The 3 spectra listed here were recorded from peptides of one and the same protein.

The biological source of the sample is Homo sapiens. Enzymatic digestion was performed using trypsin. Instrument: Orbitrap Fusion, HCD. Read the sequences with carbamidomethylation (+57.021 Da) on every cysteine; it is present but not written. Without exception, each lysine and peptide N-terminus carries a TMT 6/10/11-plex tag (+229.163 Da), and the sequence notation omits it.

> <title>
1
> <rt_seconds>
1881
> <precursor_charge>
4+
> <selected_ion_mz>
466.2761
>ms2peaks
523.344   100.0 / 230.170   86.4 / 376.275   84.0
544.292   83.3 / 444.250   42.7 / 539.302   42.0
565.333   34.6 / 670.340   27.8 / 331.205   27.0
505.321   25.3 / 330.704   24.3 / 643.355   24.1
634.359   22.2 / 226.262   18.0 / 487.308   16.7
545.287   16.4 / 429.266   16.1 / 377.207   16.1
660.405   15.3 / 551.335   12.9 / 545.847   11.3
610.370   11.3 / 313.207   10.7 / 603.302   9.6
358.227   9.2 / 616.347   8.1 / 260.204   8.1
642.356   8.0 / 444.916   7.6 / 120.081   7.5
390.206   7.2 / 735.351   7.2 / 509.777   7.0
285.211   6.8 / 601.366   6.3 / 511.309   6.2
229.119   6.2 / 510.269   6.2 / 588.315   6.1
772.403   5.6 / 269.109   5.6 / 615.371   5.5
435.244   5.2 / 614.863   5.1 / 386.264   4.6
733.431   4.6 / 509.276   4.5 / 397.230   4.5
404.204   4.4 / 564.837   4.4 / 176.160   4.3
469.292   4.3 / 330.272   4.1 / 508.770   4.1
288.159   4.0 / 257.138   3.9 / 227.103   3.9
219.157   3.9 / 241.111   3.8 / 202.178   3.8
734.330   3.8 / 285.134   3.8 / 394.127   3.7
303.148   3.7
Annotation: 230.170 -> whole tag; 358.227 -> b2; 376.275 -> y1; 429.266 -> b3; 487.308 -> y2-H2O; 505.321 -> y2; 544.292 -> b4; 545.847 -> y5 2+; 565.333 -> b7 2+; 601.366 -> y6-H2O 2+; 610.370 -> y6 2+; 614.863 -> b8 2+; 616.347 -> y3-H2O; 634.359 -> y3; 643.355 -> b5; 733.431 -> y4; 772.403 -> b6
Proposed peptide: GAADVEKVEEK
Match probability: 0.99
Also possible: none found

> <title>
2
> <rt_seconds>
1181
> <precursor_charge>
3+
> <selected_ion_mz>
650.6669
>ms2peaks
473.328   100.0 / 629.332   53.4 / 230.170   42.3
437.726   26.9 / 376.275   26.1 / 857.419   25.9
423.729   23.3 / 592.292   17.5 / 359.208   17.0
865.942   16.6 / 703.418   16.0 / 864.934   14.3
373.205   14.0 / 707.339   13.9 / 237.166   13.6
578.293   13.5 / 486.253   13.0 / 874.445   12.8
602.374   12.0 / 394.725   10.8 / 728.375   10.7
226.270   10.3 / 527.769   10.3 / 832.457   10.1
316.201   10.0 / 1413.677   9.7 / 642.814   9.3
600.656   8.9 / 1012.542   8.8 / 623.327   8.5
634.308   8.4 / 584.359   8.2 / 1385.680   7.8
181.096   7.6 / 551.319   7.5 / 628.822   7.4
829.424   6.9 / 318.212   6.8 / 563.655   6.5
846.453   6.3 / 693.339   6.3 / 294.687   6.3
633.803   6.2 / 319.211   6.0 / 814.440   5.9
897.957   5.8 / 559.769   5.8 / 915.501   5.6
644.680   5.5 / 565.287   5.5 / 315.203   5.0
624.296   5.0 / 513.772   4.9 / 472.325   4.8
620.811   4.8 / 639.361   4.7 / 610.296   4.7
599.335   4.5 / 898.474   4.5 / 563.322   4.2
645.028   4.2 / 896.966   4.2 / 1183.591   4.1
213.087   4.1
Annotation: 230.170 -> whole tag; 237.166 -> y2 2+; 373.205 -> b4 2+; 376.275 -> y1; 437.726 -> b5 2+; 473.328 -> y2; 486.253 -> b6 2+; 559.769 -> b7 2+; 584.359 -> y3-H2O; 599.335 -> b3-NH3; 602.374 -> y3; 624.296 -> b8 2+; 629.332 -> precursor-CH4SO 3+; 703.418 -> y4; 728.375 -> b4-NH3; 832.457 -> y5; 846.453 -> a5; 857.419 -> b5-NH3; 874.445 -> b5; 915.501 -> y6-CH4SO; 1413.677 -> b10-CH4SO
Proposed peptide: ERTEEPM[Oxidation]ETEPK
Match probability: 0.99
Also possible: none found

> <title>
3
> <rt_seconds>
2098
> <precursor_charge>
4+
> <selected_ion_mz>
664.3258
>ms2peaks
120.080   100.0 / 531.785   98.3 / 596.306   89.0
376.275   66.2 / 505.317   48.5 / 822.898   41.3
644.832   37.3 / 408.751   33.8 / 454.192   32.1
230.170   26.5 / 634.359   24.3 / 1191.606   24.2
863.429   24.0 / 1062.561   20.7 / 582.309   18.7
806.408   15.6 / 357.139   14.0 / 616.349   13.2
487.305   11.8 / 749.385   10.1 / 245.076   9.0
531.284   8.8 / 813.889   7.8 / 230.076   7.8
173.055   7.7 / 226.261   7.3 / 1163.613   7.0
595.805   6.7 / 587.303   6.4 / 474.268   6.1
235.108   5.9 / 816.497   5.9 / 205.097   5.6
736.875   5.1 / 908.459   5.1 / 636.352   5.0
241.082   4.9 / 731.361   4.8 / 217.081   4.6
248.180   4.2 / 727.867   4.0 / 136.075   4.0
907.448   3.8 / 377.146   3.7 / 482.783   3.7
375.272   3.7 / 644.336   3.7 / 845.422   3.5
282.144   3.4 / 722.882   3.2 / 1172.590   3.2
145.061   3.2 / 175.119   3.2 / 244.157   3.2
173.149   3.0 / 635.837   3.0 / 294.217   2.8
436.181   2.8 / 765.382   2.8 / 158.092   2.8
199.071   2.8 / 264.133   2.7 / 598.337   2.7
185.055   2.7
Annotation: 120.080 -> imm(F); 145.061 -> int SG; 173.055 -> int GD; 205.097 -> int FG; 217.081 -> int DE-CO; 230.076 -> int ND; 230.170 -> whole tag; 244.157 -> y2-H2O 2+; 245.076 -> int DE; 264.133 -> int PPS-H2O; 282.144 -> int PPS; 294.217 -> b1 2+; 357.139 -> int PSGD; 376.275 -> y1; 377.146 -> int GDFG; 408.751 -> b3 2+; 454.192 -> int PPSGD; 474.268 -> b4 2+; 487.305 -> y2-H2O; 505.317 -> y2; 531.785 -> b5 2+; 587.303 -> b6-H2O 2+; 596.306 -> b6 2+; 616.349 -> y3-H2O; 634.359 -> y3; 644.832 -> b7 2+; 727.867 -> b9-H2O 2+; 736.875 -> b9 2+; 749.385 -> y4; 765.382 -> b10 2+; 806.408 -> y5; 813.889 -> b11-H2O 2+; 816.497 -> b3; 822.898 -> b11 2+; 845.422 -> y6-H2O; 863.429 -> y6; 1062.561 -> b5; 1163.613 -> a6; 1191.606 -> b6
Proposed peptide: KNDMDEPPSGDFGGDEEK
Match probability: 0.99
Also possible: none found

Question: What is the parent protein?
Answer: Chromodomain-helicase-DNA-binding protein 4 (CHD4, Q14839).